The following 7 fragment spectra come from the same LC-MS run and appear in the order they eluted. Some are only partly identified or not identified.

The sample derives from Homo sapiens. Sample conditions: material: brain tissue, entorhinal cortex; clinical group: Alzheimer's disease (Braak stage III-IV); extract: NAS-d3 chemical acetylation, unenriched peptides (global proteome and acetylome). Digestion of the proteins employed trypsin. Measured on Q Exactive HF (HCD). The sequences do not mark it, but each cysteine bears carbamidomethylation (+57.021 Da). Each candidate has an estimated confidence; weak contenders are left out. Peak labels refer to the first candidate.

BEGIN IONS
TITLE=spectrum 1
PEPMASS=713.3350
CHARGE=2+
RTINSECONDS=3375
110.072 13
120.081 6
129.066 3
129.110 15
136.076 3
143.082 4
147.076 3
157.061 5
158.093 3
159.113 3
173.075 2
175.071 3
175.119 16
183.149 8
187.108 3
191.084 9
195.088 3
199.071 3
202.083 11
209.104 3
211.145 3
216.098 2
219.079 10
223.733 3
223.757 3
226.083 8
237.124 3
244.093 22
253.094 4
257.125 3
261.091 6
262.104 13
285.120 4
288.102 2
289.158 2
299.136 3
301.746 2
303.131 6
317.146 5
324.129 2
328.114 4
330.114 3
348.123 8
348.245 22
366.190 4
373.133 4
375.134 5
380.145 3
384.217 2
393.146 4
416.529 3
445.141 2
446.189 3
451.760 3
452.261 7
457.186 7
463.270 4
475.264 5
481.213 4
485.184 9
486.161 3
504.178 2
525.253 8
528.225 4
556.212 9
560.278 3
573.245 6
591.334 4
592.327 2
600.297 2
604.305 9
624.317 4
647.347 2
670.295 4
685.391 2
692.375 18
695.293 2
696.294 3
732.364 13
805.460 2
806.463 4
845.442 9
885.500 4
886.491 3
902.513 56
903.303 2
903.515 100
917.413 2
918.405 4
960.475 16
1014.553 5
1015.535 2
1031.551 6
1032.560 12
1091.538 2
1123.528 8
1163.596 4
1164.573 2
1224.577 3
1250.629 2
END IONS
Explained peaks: 175.119: y1 +R, 475.264: y4 +SNV, 604.305: y5 +E, 732.364: y6 +Q, 845.442: y7 +L, 960.475: y8 +D, 1123.528: y9 +Y, 1224.577: y10 +T, 202.083: b2 +SN, 303.131: b3 +T, 158.093: y1-17, 285.120: b3-18, 136.076: Imm-Y
Peptide matches: {"SNTYDLQESNVR": "99%"}
Backbone bonds with an ion: 8 of 11
Protein: Septin-6 (SEPTIN6, Q14141)
Neutral mass: 1424.655 Da

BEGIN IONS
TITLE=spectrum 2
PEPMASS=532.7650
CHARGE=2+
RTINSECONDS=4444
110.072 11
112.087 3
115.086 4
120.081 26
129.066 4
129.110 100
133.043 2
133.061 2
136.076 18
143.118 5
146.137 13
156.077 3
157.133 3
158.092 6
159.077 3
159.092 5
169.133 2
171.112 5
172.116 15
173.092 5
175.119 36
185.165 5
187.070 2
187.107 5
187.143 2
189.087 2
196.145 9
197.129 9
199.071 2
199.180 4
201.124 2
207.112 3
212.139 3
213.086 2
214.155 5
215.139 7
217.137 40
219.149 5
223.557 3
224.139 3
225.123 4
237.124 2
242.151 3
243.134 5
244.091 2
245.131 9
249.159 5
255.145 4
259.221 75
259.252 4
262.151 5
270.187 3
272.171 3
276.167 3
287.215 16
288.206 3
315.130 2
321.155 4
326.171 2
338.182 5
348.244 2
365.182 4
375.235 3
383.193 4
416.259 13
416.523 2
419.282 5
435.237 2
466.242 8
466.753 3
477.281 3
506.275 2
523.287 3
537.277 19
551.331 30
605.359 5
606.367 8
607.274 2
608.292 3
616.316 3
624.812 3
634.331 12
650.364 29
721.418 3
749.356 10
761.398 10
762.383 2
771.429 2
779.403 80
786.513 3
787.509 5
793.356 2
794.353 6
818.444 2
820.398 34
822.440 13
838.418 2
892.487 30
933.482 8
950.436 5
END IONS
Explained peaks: 175.119: y1 +R, 262.151: y2 +S, 375.235: y3 +I, 506.275: y4 +M, 634.331: y5 +Q, 749.356: y6 +D, 820.398: y7 +A, 933.482: y8 +L, 245.131: b2 +ML, 158.092: y1-17, 217.137: a2, 112.087: Imm-R-17
Peptide matches: {"MLADQMISR": "99%"}
Backbone bonds with an ion: 8 of 8
Neutral mass: 1063.515 Da

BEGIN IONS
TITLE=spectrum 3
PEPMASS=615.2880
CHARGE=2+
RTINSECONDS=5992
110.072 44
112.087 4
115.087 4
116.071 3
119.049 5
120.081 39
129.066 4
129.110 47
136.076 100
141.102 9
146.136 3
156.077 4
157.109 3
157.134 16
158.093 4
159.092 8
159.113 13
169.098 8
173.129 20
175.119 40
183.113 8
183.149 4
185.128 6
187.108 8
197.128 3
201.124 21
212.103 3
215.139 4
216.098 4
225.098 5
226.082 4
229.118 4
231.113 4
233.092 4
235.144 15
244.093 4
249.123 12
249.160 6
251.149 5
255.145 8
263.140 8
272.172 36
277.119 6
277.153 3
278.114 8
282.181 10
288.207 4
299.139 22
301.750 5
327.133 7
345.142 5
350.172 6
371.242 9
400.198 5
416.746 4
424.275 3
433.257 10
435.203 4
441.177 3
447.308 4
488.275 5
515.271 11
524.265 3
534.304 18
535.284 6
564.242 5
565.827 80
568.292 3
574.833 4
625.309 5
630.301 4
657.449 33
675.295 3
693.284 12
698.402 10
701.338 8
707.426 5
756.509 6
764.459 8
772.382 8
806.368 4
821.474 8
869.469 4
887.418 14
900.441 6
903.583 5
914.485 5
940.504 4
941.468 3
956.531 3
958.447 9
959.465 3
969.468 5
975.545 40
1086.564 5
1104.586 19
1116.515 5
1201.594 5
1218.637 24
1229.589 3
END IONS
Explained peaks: 175.119: y1 +R, 272.172: y2 +P, 515.271: y4 +WG, 630.301: y5 +D, 701.338: y6 +A, 887.418: y7 +W, 958.447: y8 +A, 157.109: y1-18, 158.093: y1-17, 255.145: y2-17, 435.203: y7-18^2, 112.087: Imm-R-17, 159.092: Imm-W
Peptide matches: {"SSPAWADWGPR": "75%"}
Neutral mass: 1228.561 Da

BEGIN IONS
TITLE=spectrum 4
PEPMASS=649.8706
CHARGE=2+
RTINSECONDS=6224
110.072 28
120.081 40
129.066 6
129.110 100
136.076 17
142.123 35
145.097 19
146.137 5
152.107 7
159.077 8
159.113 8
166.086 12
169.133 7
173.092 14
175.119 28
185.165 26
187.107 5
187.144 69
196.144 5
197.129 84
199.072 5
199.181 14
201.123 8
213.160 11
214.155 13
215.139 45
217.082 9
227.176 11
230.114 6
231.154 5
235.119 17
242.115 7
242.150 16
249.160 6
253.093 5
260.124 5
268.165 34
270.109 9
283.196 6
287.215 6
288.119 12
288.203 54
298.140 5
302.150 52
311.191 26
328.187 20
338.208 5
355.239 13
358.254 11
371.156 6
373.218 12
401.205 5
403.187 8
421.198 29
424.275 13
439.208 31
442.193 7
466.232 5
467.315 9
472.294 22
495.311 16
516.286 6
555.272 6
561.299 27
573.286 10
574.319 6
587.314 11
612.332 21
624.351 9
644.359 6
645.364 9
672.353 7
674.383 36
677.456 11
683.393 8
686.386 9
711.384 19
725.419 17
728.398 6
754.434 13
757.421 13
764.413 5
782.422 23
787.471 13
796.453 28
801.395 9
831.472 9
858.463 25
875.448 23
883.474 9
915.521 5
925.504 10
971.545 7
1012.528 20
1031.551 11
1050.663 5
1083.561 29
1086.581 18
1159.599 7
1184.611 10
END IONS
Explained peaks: 175.119: y1 +R, 373.218: y3 +PT, 472.294: y4 +V, 587.314: y5 +D, 686.386: y6 +V, 757.421: y7 +A, 858.463: y8 +T, 971.545: y9 +L, 1086.581: y10 +D, 213.160: b2 +LV, 328.187: b3 +D, 185.165: a2
Peptide matches: {"LVDLTAVDVPTR": "90%"}
Backbone bonds with an ion: 9 of 11
Protein: NADH dehydrogenase [ubiquinone] iron-sulfur protein 3, mitochondrial (NDUFS3, O75489)
Neutral mass: 1297.727 Da

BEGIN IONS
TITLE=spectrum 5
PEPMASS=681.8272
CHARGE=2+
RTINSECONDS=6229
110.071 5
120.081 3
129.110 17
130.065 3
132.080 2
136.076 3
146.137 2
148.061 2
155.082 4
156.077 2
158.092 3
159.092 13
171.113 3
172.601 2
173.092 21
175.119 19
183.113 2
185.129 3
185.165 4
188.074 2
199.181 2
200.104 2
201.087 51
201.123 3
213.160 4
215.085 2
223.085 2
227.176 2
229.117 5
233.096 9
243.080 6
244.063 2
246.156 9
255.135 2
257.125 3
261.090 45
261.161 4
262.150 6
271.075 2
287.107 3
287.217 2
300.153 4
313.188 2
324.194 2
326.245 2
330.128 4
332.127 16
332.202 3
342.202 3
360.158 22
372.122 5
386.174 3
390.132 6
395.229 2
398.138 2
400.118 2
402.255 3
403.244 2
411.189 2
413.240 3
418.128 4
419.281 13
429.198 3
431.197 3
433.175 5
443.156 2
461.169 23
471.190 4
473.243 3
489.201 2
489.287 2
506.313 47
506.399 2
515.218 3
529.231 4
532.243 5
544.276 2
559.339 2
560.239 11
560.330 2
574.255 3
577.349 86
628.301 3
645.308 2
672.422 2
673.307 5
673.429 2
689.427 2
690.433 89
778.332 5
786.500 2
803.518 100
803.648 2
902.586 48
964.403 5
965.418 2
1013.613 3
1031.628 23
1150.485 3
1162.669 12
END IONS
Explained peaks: 175.119: y1 +R, 262.150: y2 +S, 778.332: y7, 964.403: y8 +W, 1150.485: y9 +W, 213.160: b2 +VL, 158.092: y1-17, 185.165: a2, 673.307: prec-17^2, 159.092: Imm-W
Peptide matches: {"VLWWNESADSR": "25%"}
Neutral mass: 1361.640 Da

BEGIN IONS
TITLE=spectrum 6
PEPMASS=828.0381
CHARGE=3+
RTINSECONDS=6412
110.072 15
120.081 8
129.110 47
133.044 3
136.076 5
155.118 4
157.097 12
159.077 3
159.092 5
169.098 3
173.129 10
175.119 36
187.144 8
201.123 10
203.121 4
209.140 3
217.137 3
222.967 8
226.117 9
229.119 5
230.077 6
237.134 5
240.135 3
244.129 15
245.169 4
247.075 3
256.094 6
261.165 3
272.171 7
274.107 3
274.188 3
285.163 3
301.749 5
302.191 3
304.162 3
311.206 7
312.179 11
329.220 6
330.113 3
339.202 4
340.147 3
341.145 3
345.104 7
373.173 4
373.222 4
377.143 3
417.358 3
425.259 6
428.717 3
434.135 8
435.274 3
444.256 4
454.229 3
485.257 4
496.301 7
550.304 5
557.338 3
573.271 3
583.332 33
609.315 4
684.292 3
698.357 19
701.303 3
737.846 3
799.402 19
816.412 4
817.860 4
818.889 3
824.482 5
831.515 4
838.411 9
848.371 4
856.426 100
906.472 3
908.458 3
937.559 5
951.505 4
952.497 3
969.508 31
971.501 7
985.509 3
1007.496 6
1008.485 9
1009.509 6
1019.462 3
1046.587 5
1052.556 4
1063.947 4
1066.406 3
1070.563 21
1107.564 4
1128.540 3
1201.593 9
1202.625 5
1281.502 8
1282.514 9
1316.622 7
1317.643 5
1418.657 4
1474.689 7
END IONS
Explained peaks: 175.119: y1 +R, 312.179: y2 +H, 425.259: y3 +L, 496.301: y4 +A, 583.332: y5 +S, 698.357: y6 +D, 799.402: y7 +T, 856.426: y8 +G, 428.717: y8^2, 969.508: y9 +I, 485.257: y9^2, 1070.563: y10 +T, 1201.593: y11 +M, 1316.622: y12 +D, 1474.689: y14 +GT, 737.846: y14^2, 817.860: y15^2 +C, 157.097: b2 +VG, 244.129: b3 +S, 701.303: b7, 848.371: b8 +F, 1281.502: b12, 838.411: y8-18, 951.505: y9-18, 1052.556: y10-18, 226.117: b3-18, 339.202: b4-18, 454.229: b5-18, 159.077: internal-GT, 173.129: internal-SI-28, 201.123: internal-SI, 229.119: internal-ID, 230.077: internal-DN, 247.075: internal-DM, 345.104: internal-DND, 373.173: internal-GSID, 377.143: internal-NDF, 434.135: internal-CGTD, 110.072: Imm-H, 120.081: Imm-F, 133.044: Imm-C(cam), 1282.514: b12+i
Peptide matches: {"VGSIDNDFCGTDMTIGTDSALHR": "99%"}
Backbone bonds with an ion: 17 of 22
Neutral mass: 2481.092 Da

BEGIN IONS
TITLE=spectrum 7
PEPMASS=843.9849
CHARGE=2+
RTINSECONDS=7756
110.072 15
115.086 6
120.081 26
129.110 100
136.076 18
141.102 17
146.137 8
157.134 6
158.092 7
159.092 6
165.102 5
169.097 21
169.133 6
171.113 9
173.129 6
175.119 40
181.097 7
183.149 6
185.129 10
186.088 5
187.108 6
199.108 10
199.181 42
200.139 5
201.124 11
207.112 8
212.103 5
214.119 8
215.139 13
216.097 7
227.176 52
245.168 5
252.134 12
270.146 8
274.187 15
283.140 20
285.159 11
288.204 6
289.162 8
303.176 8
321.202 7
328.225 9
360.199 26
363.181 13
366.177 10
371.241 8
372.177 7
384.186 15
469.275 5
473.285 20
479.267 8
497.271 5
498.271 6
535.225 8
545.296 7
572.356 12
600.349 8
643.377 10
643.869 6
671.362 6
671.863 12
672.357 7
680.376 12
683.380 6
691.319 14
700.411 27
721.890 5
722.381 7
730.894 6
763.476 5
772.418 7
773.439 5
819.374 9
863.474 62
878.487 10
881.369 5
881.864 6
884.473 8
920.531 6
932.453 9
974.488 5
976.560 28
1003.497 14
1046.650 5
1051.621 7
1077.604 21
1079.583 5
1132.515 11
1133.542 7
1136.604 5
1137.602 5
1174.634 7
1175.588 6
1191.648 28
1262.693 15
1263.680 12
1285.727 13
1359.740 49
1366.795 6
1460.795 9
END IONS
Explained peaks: 175.119: y1 +R, 289.162: y2 +N, 360.199: y3 +A, 473.285: y4 +I, 572.356: y5 +V, 700.411: y6 +Q, 863.474: y7 +Y, 976.560: y8 +L, 1077.604: y9 +T, 1191.648: y10 +N, 1262.693: y11 +A, 1359.740: y12 +P, 680.376: y12^2, 1460.795: y13 +T, 730.894: y13^2, 227.176: b2 +IL, 328.225: b3 +T, 158.092: y1-17, 683.380: y6-17, 1174.634: y10-17, 671.362: y12-18^2, 671.863: y12-17^2, 721.890: y13-18^2, 722.381: y13-17^2, 199.181: a2, 141.102: internal-PA-28, 157.134: internal-IA-28, 169.097: internal-PA, 171.113: internal-TP-28, 181.097: internal-TP-18, 185.129: internal-IA, 186.088: internal-AN, 199.108: internal-TP, 215.139: internal-LT, 216.097: internal-NT, 252.134: internal-TPA-18, 270.146: internal-TPA, 283.140: internal-PAN, 384.186: internal-TPAN, 497.271: internal-PANTL, 136.076: Imm-Y
Peptide matches: {"ILTPANTLYQVIANR": "99%"}
Backbone bonds with an ion: 13 of 14
Protein: Neuronal cell adhesion molecule (NRCAM, Q92823)
Neutral mass: 1685.955 Da